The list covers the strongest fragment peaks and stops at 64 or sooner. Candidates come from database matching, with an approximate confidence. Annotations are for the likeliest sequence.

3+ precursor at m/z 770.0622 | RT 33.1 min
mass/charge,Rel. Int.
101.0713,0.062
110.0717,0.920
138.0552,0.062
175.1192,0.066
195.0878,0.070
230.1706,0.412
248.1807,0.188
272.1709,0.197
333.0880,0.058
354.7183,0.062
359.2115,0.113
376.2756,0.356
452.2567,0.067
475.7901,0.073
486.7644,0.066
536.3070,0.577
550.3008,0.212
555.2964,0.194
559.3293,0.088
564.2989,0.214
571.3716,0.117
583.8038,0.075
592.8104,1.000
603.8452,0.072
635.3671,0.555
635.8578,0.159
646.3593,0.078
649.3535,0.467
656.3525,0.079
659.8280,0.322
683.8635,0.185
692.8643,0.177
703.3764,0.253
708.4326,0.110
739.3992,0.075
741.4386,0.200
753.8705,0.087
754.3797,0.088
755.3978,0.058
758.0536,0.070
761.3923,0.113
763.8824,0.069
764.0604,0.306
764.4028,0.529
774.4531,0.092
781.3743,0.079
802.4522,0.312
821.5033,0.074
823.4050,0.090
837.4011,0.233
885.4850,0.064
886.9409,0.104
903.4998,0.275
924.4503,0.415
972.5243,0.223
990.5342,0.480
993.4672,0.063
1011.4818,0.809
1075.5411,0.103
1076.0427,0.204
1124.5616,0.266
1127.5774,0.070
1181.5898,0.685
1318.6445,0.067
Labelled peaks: immonium H (110.0717) | int. HG (195.0878) | cleaved tag (230.1706) | b1 (359.2115) | y1 (376.2756) | y2 (536.3070) | b9-H2O^2+ (555.2964) | b3 (559.3293) | b9^2+ (564.2989) | b10-H2O^2+ (583.8038) | b10^2+ (592.8104) | y3 (635.3671) | b4 (646.3593) | b11^2+ (649.3535) | y9^2+ (659.8280) | b12-H2O^2+ (683.8635) | b12^2+ (692.8643) | b5 (703.3764) | y11^2+ (753.8705) | b13-H2O^2+ (763.8824) | precursor-H2O^3+ (764.0604) | a6 (774.4531) | b6 (802.4522) | y13-NH3^2+ (823.4050) | b14^2+ (837.4011) | b7-H2O (885.4850) | b15^2+ (886.9409) | b7 (903.4998) | y5 (924.4503) | b8-H2O (972.5243) | b8 (990.5342) | y6-H2O (993.4672) | y6 (1011.4818) | y7 (1124.5616) | b9 (1127.5774) | y8 (1181.5898) | y9 (1318.6445)
Best candidate: [TMT6plex]-ESLSGVTSHGLSC[Carbamidomethyl]EVC[Carbamidomethyl]K[TMT6plex] [0.99]
Matched intensity: 77%
Protein match: Diacylglycerol kinase (Dgkh, D3ZSZ6)

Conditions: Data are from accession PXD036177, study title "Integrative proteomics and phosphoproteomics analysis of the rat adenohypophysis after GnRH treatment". The sample was taken from Rattus norvegicus. The sample: material: adenohypophysis; multiplexed conditions: negative control and GnRH (gonadorelin) treated. The digestion used trypsin. The instrument was Q Exactive HF, and the fragmentation method was HCD.